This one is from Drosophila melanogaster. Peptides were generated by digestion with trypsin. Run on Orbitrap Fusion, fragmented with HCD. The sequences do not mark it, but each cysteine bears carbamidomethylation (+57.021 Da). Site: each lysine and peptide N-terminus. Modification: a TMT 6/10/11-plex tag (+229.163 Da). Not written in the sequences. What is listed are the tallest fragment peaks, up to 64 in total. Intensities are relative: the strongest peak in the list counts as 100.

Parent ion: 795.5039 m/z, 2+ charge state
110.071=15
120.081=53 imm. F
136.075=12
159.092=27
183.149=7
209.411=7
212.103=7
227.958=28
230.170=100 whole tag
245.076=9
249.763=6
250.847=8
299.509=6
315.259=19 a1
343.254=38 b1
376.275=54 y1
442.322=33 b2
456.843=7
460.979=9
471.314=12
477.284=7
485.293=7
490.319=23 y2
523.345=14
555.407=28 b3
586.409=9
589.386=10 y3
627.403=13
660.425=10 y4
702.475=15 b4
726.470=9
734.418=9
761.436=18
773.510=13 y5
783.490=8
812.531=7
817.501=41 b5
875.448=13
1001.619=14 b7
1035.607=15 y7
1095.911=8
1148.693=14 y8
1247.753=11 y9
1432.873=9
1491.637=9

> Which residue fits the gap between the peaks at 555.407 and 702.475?
Peak-to-peak difference 147.068; matches phenylalanine (F), residue mass 147.068.

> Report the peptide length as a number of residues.
It has 10 residues.

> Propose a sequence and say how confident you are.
{"IVLFDIAVNK": "very strong, 99%"}

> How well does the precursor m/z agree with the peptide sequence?
A theoretical m/z of 795.5052 puts the error at -1.6 ppm.